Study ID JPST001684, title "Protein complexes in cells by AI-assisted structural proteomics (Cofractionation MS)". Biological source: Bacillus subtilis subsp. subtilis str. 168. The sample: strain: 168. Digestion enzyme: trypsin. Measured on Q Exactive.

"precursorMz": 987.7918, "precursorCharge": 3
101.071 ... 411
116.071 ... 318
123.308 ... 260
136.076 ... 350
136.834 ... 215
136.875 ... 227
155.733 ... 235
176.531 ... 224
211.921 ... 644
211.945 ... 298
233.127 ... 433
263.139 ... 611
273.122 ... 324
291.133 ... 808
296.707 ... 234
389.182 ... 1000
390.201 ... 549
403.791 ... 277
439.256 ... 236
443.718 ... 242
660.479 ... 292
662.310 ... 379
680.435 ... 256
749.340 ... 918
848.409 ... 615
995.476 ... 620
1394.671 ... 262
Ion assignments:
mz,ion
662.31,y8
848.41,y10
995.48,y11
291.13,b2
390.20,b3
273.12,b2-18
116.07,a1
263.14,a2
389.18,internal PYQ
101.07,imm. Q
136.08,imm. Y
Interpretation: E[Methyl]FVLDMAETHDIPYQYFVSGGGTDAGK
Certainty: 35%
Other possibilities: n/a